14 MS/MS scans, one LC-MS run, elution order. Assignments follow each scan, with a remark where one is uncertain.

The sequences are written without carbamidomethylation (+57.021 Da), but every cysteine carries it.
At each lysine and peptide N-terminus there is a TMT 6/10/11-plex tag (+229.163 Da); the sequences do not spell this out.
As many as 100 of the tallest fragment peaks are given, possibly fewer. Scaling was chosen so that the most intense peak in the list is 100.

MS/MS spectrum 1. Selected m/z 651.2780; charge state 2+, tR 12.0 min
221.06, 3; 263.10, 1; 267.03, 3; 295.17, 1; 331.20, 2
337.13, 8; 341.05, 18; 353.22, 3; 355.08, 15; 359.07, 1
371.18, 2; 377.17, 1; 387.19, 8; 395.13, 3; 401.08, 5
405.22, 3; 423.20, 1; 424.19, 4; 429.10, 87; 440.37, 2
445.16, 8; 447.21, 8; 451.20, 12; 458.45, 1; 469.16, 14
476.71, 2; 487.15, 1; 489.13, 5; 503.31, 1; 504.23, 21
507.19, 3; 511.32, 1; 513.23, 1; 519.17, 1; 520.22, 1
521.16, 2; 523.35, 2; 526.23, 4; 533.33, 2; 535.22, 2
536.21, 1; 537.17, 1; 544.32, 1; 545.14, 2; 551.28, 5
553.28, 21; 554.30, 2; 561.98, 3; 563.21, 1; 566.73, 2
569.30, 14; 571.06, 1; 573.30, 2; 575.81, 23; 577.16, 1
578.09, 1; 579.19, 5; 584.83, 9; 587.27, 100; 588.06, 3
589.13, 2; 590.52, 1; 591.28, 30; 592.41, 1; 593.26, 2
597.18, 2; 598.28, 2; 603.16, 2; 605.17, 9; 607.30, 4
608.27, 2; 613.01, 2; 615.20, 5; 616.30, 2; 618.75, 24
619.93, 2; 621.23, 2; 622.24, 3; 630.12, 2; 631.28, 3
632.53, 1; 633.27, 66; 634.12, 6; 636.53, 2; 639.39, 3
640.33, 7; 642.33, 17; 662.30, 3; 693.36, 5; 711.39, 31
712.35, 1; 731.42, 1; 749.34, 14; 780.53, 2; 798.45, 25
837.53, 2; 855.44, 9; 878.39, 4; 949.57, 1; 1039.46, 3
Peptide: no confident match
Precursor neutral mass: 1300.541 Da

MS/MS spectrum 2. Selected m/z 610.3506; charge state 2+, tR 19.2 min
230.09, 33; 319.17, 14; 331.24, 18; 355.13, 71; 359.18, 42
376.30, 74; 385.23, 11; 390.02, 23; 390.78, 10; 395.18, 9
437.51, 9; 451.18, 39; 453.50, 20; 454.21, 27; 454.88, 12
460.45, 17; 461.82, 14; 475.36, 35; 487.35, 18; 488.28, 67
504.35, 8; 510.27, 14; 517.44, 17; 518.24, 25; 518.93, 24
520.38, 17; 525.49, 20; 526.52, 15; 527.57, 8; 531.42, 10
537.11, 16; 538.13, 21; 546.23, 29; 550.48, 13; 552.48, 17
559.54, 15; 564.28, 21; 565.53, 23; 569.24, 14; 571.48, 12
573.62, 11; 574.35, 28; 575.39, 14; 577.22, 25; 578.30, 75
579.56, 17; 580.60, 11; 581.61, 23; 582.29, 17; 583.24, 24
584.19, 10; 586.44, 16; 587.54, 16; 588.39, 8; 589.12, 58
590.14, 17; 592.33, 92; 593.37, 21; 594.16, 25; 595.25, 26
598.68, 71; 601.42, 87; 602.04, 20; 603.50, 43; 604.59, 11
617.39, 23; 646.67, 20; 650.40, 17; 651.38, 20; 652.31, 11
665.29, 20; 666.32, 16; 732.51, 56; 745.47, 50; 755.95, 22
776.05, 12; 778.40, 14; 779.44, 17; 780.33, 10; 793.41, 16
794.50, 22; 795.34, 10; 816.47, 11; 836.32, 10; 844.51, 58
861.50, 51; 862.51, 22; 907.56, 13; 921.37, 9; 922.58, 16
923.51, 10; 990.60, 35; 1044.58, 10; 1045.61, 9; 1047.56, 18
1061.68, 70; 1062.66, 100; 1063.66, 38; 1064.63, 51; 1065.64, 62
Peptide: EEEAGVK (unlikely)
Precursor neutral mass: 1218.687 Da
Assigned peaks: 376.30 (y1+) | 475.36 (y2+) | 603.50 (y4+) | 732.51 (y5+) | 861.50 (y6+) | 359.18 (b1+) | 488.28 (b2+) | 617.39 (b3+) | 745.47 (b5+) | 844.51 (b6+) | 586.44 (y4-NH3+) | 331.24 (a1+) | 601.42 (parent-H2O++) | 604.59 (y4+ M+1) | 862.51 (y6+ M+1)

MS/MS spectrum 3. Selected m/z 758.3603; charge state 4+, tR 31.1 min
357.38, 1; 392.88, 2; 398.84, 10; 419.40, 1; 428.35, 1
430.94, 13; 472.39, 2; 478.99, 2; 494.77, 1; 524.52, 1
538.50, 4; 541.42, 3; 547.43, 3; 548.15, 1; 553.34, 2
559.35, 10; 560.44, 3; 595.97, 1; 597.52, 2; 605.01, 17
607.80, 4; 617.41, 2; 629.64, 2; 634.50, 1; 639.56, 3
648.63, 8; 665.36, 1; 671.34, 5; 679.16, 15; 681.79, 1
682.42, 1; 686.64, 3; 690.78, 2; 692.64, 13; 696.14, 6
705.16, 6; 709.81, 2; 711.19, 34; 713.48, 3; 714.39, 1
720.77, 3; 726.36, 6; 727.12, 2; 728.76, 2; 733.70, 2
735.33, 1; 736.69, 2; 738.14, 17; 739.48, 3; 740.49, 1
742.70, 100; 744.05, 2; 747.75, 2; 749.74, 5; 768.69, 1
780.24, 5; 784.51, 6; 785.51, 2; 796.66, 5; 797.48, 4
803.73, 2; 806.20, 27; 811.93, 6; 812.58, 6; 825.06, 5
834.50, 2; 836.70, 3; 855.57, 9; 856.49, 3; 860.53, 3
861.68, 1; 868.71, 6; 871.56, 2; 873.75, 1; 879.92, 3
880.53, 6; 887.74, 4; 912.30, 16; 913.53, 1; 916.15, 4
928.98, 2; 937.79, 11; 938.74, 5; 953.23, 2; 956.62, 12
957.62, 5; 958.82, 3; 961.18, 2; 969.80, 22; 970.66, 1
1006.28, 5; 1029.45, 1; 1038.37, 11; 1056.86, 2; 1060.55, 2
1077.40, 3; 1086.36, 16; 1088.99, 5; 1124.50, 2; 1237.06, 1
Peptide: GNASPGAATHDSLSDYGPQDSRPTPM(ox)R (confident)
Mods: oxidation on M26 | Protein match: Transcription factor 20 (TCF20, Q9UGU0) | Protein's organism: Homo sapiens | Precursor neutral mass: 3029.412 Da | Order taken from the database: G1-A3, P5-G6, S14-D15, P18-D20, S21-R22, P23-R27
Assigned peaks: 617.41 (y5+) | 860.53 (y7+) | 430.94 (y7++) | 711.19 (y12++) | 811.93 (y14++) | 868.71 (y15++) | 912.30 (y16++) | 969.80 (y17++) | 1038.37 (y18++) | 692.64 (y18+++) | 472.39 (b3+) | 559.35 (b4+) | 713.48 (b6+) | 784.51 (b7+) | 855.57 (b8+) | 956.62 (b9+) | 605.01 (b11++) | 705.16 (b13++) | 806.20 (b15++) | 887.74 (b16++) | 916.15 (b17++) | 1086.36 (b20++) | 541.42 (b4-H2O+) | 560.44 (b4+ M+1) | 714.39 (b6+ M+1) | 785.51 (b7+ M+1) | 856.49 (b8+ M+1) | 861.68 (y7+ M+1)

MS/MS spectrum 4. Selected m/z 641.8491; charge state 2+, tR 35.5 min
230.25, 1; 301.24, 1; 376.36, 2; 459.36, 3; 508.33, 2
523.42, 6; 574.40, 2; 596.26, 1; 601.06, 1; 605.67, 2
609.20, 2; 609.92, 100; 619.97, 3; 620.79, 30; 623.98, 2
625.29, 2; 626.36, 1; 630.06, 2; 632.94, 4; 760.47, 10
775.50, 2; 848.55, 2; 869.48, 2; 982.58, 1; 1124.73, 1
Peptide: ALCADM(ox)K (probable)
Mods: oxidation on M6 | Protein match: Arf-GAP with GTPase, ANK repeat and PH domain-containing protein 2 (AGAP2, Q99490) | Protein's organism: Homo sapiens | Precursor neutral mass: 1281.684 Da | Order taken from the database: L2-C3, A4-D5
Assigned peaks: 376.36 (y1+) | 523.42 (y2+) | 301.24 (b1+) | 574.40 (b3+) | 760.47 (b5+) | 632.94 (parent-H2O++)

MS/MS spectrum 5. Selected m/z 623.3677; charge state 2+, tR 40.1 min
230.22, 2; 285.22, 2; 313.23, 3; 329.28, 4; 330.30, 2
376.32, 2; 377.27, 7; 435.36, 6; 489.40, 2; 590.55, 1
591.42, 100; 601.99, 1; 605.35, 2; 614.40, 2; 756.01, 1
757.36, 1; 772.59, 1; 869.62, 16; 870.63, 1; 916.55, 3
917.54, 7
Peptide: M(ox)PPGEIK (probable)
Mods: oxidation on M1 | Protein match: NADH dehydrogenase [ubiquinone] iron-sulfur protein 2, mitochondrial (NDUFS2, O75306) | Protein's organism: Homo sapiens | Precursor neutral mass: 1244.721 Da | Order taken from the database: P2-E5
Assigned peaks: 376.32 (y1+) | 489.40 (y2+) | 869.62 (y6+) | 435.36 (y6++) | 377.27 (b1+) | 329.28 (y4-H2O++)

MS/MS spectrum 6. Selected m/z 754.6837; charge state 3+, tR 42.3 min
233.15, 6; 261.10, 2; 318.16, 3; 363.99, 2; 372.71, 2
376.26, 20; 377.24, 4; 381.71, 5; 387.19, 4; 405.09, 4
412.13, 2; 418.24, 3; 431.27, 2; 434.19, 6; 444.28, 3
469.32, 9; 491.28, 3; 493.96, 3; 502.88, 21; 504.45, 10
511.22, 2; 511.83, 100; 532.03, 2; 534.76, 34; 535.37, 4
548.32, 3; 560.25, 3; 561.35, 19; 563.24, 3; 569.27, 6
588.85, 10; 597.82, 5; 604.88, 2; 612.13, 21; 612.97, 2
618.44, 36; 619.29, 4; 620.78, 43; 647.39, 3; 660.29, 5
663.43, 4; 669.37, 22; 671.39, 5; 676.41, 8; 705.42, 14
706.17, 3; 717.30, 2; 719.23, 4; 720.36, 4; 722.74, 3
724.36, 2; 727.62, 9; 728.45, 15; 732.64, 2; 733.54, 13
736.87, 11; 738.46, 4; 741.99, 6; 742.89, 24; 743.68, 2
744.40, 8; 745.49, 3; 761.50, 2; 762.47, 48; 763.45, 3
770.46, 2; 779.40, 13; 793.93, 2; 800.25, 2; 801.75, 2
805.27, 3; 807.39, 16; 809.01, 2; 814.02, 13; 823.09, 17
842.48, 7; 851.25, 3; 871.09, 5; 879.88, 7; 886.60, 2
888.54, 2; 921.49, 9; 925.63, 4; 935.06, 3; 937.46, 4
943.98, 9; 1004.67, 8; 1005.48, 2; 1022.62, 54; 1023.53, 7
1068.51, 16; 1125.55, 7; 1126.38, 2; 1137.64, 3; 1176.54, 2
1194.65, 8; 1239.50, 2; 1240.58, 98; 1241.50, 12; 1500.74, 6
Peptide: M(ox)GGGGAM(ox)NMGDPYGSGGQK (possible); alternatively M(ox)GGGGAMNM(ox)GDPYGSGGQK (unlikely); alternatively MGGGGAM(ox)NM(ox)GDPYGSGGQK (unlikely)
The doubt is over which residue is modified.
Protein match: Splicing factor, proline- and glutamine-rich (SFPQ, P23246) | Protein's organism: Homo sapiens | Precursor neutral mass: 2261.029 Da
Assigned peaks, taking the likeliest candidate: 376.26 (y1+) | 504.45 (y2+) | 561.35 (y3+) | 618.44 (y4+) | 705.42 (y5+) | 762.47 (y6+) | 925.63 (y7+) | 1022.62 (y8+) | 511.83 (y8++) | 1137.64 (y9+) | 569.27 (y9++) | 1194.65 (y10+) | 597.82 (y10++) | 663.43 (y11++) | 434.19 (b2+) | 491.28 (b3+) | 548.32 (b4+) | 676.41 (b6+) | 937.46 (b8+) | 469.32 (b8++) | 1068.51 (b9+) | 534.76 (b9++) | 1125.55 (b10+) | 563.24 (b10++) | 1240.58 (b11+) | 620.78 (b11++) | 669.37 (b12++) | 1500.74 (b13+) | 779.40 (b14++) | 823.09 (b15++) | 879.88 (b17++) | 744.40 (y6-H2O+) | 1004.67 (y8-H2O+) | 588.85 (y10-H2O++) | 660.29 (b12-H2O++) | 814.02 (b15-H2O++) | 619.29 (y4+ M+1) | 763.45 (y6+ M+1) | 1005.48 (y8-H2O+ M+1) | 1023.53 (y8+ M+1) | 1126.38 (b10+ M+1) | 1241.50 (b11+ M+1)

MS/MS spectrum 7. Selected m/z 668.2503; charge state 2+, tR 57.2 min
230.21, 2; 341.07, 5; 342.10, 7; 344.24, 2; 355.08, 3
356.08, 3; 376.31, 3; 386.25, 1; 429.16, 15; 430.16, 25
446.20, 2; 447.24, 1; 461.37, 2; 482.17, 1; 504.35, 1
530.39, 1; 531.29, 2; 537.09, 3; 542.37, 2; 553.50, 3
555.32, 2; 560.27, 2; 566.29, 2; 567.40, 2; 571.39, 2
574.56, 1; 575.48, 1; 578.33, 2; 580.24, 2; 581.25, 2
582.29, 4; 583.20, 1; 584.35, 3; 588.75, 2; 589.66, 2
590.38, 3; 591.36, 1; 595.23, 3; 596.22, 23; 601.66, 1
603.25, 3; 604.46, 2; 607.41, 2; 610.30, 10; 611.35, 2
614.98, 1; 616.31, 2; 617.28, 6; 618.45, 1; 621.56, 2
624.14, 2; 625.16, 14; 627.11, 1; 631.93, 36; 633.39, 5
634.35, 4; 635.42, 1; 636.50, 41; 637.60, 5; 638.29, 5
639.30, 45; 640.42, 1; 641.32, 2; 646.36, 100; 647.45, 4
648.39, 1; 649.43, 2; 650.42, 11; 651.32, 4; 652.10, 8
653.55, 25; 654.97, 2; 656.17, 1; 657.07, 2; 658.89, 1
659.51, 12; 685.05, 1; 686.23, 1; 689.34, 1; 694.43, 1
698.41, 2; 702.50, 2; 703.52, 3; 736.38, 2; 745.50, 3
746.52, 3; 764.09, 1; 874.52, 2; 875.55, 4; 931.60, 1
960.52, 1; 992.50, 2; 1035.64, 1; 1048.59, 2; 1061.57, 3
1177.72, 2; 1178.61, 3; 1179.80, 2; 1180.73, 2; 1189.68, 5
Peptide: not identified
Precursor neutral mass: 1334.486 Da

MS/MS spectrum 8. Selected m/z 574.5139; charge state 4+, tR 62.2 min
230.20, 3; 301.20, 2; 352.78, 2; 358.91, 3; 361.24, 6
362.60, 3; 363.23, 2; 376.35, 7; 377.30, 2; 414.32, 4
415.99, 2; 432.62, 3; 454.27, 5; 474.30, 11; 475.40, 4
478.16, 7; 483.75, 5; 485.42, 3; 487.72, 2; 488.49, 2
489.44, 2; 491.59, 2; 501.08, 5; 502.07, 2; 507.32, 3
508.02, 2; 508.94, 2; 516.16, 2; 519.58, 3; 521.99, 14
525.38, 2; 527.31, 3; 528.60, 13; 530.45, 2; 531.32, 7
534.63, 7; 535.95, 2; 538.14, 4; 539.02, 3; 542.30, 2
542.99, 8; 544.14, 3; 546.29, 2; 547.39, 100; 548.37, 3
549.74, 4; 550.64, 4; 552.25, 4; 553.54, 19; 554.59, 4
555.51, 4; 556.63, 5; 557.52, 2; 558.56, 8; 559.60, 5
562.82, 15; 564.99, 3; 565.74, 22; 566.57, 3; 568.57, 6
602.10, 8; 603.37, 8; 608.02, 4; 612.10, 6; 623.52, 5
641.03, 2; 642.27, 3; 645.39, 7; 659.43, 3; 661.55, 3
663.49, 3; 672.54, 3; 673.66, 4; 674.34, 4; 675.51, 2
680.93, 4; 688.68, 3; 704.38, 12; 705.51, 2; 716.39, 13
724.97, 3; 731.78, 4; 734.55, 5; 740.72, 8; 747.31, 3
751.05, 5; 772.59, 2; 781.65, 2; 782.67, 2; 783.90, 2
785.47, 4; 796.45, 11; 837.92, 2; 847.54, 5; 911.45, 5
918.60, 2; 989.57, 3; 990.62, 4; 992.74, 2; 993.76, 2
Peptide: CHM(ox)LGHYTDACTEIWR (likely)
Precursor neutral mass: 2294.026 Da
Assigned peaks: 361.24 (y2+) | 474.30 (y3+) | 603.37 (y4+) | 704.38 (y5+) | 527.31 (b2+) | 674.34 (b3+) | 716.39 (b10++) | 796.45 (b11++) | 602.10 (b13-H2O+++) | 475.40 (y3+ M+1) | 675.51 (b3+ M+1) | 705.51 (y5+ M+1)

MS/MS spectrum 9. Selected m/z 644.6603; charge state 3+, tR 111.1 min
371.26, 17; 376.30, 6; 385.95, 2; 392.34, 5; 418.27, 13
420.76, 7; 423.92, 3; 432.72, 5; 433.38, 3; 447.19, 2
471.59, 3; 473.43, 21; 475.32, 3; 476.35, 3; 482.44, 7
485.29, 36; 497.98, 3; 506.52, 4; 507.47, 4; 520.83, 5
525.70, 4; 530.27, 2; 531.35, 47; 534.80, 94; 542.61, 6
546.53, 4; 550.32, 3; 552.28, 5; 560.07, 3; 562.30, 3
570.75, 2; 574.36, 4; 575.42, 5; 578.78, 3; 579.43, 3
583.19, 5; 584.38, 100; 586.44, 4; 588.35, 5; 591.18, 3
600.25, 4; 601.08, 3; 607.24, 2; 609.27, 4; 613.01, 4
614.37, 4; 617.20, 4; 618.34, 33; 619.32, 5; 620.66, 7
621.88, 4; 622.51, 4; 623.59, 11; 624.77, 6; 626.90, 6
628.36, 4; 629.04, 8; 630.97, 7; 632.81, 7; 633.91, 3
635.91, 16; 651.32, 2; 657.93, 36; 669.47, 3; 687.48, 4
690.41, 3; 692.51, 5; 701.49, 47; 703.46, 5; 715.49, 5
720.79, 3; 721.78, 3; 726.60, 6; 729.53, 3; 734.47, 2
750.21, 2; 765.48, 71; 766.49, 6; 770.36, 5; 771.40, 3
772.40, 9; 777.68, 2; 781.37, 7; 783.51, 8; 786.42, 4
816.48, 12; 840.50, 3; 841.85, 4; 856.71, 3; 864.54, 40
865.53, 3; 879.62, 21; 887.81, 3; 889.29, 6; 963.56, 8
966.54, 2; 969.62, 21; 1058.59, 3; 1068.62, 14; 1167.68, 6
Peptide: GMPPGGGGEVVFSCPVR (confident)
Mods: only the fixed ones | Protein match: RNA 3'-terminal phosphate cyclase-like protein (RCL1, Q9Y2P8) | Protein's organism: Homo sapiens | Precursor neutral mass: 1930.959 Da | Order taken from the database: G1-M2, P3-G5, P15-V16
Assigned peaks: 371.26 (y3+) | 531.35 (y4+) | 618.34 (y5+) | 765.48 (y6+) | 864.54 (y7+) | 963.56 (y8+) | 418.27 (b2+) | 669.47 (b5+) | 783.51 (b7+) | 840.50 (b8+) | 969.62 (b9+) | 485.29 (b9++) | 1068.62 (b10+) | 534.80 (b10++) | 1167.68 (b11+) | 584.38 (b11++) | 657.93 (b12++) | 701.49 (b13++) | 879.62 (b16++) | 473.43 (y8-H2O++) | 623.59 (y12-H2O++) | 772.40 (b14-H2O++) | 619.32 (y5+ M+1) | 766.49 (y6+ M+1) | 865.53 (y7+ M+1)

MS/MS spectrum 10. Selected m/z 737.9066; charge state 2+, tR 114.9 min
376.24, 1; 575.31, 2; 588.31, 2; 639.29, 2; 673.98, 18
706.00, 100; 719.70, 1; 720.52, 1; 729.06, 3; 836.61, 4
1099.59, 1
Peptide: M(ox)M(ox)DSLFLK (probable)
Mods: oxidation on M1 and oxidation on M2 | Protein match: U3 small nucleolar ribonucleoprotein protein MPP10 (MPHOSPH10, O00566) | Protein's organism: Homo sapiens | Precursor neutral mass: 1473.799 Da | Order taken from the database: M1-D3, S4-L7
Assigned peaks: 376.24 (y1+) | 836.61 (y5+) | 639.29 (b3+) | 1099.59 (b7+) | 729.06 (parent-H2O++)

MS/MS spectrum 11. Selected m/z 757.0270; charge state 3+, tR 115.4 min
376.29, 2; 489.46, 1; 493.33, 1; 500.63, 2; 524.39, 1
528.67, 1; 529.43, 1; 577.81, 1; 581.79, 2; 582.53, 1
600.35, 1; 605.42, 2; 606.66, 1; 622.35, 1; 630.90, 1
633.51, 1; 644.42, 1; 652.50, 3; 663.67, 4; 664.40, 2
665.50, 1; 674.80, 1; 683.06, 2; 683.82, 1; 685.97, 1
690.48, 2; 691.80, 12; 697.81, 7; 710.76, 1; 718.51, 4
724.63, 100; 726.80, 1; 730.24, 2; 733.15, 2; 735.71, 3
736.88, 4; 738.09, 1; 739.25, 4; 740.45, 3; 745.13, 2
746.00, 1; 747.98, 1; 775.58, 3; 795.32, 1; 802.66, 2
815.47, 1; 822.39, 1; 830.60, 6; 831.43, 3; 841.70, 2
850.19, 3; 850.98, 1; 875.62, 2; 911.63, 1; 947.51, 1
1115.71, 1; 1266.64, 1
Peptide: not identified
Precursor neutral mass: 2268.059 Da

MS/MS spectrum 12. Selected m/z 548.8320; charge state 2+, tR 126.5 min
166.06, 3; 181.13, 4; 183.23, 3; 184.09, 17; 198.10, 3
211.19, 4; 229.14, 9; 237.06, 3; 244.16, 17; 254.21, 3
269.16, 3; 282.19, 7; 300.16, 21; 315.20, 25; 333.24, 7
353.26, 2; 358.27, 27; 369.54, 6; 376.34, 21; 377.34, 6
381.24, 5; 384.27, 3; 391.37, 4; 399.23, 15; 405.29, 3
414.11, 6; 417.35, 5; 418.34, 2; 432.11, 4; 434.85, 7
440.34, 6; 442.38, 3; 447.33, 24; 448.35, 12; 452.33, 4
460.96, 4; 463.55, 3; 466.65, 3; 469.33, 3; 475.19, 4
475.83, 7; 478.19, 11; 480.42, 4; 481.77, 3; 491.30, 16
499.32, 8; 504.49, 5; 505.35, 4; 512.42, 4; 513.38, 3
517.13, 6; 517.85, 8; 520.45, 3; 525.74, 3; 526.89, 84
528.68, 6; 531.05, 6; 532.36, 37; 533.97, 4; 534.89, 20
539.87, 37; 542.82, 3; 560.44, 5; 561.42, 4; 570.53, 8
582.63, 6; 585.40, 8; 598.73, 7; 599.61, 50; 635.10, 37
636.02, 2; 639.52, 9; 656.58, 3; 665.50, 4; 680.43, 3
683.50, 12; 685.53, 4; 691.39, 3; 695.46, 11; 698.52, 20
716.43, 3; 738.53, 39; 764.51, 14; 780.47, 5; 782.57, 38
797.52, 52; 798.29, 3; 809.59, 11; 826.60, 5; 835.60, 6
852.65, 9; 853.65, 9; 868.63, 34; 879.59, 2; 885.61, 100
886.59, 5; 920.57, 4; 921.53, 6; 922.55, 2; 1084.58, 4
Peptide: no peptide assigned
Precursor neutral mass: 1095.649 Da

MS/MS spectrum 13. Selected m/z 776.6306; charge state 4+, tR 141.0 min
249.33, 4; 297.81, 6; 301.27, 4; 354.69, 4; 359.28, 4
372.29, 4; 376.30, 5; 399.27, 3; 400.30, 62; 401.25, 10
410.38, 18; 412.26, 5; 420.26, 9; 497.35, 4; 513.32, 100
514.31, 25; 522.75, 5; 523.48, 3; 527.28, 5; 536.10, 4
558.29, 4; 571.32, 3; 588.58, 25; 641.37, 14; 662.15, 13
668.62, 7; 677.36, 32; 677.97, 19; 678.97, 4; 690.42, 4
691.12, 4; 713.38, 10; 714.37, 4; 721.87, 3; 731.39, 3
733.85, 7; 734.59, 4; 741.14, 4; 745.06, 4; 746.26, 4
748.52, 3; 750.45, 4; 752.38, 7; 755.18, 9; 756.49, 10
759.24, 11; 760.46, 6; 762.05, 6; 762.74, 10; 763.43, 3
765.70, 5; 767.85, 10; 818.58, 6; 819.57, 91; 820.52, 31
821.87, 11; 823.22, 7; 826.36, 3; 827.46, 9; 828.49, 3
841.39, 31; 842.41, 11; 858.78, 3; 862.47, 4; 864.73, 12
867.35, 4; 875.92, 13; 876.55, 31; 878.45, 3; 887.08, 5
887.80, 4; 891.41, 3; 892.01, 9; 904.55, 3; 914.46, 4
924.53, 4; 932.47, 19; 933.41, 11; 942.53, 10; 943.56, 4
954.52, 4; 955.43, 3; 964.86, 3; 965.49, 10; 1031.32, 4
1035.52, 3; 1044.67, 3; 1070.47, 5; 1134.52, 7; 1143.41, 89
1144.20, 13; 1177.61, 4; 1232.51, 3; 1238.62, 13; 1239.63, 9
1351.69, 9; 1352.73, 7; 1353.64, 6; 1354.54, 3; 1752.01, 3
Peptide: AVPPPQPQMFGEELPDAQDGEQPGPSR (confident)
Mods: only the fixed ones | Protein match: RNA polymerase II subunit A C-terminal domain phosphatase (CTDP1, Q9Y5B0) | Protein's organism: Homo sapiens | Precursor neutral mass: 3102.493 Da | Order taken from the database: P4-Q6, P7-Q8, G11-E12, P15-D16, G20-E21, P23-G24, P25-R27
Assigned peaks: 359.28 (y3+) | 513.32 (y5+) | 641.37 (y6+) | 827.46 (y8+) | 942.53 (y9+) | 1070.47 (y10+) | 571.32 (y11++) | 677.36 (y13++) | 733.85 (y14++) | 891.41 (y17++) | 1143.41 (y21++) | 301.27 (b1+) | 400.30 (b2+) | 497.35 (b3+) | 410.38 (b6++) | 1044.67 (b8+) | 588.58 (b9++) | 662.15 (b10++) | 755.18 (b12++) | 875.92 (b14++) | 399.27 (y4-NH3+) | 752.38 (y7-H2O+) | 1238.62 (y12-H2O+) | 372.29 (a2+) | 1351.69 (a11+) | 819.57 (b6+ or b13++) | 401.25 (b2+ M+1) | 514.31 (y5+ M+1) | 828.49 (y8+ M+1) | 943.56 (y9+ M+1) | 1239.63 (y12-H2O+ M+1)

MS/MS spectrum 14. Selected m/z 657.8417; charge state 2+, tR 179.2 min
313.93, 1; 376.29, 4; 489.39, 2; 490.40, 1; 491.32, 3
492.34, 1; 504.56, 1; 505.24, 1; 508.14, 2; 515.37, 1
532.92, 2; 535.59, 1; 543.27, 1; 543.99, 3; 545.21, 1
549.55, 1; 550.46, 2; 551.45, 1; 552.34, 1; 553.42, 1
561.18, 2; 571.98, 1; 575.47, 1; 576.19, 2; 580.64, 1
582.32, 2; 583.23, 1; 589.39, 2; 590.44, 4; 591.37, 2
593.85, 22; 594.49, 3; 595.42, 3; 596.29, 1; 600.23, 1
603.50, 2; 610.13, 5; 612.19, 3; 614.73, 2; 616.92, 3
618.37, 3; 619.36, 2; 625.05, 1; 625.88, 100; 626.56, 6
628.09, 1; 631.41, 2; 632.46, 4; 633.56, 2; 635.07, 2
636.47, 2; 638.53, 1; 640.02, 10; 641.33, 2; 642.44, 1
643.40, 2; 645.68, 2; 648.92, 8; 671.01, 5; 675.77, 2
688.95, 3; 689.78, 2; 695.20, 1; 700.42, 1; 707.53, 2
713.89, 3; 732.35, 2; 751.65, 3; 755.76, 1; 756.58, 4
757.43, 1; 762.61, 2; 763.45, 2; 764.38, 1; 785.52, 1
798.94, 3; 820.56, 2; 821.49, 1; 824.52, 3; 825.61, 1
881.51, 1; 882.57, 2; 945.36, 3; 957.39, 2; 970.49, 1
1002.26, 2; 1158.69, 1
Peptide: DM(ox)M(ox)FQLLR (possible)
Precursor neutral mass: 1313.669 Da
Assigned peaks: 648.92 (parent-H2O++)

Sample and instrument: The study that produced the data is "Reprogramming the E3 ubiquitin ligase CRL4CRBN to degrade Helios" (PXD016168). The sample was obtained from Homo sapiens. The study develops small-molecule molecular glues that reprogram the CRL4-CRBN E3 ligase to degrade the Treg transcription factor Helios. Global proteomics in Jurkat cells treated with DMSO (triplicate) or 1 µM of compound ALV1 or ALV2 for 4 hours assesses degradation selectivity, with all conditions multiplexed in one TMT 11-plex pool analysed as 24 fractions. Recorded for this sample: run type: fraction series; strain: Jurkat; material: cells; health: T-cell acute lymphoblastic leukemia cell line; time: 4 hours; tmt channels: vehicle (DMSO) x3, ALV1 1 µM, ALV2 1 µM; fraction: 13. enzyme=trypsin. Acquisition details: instrument Orbitrap Fusion Lumos, fragmentation CID. Fragment masses are of low resolution, good to about 0.5 m/z.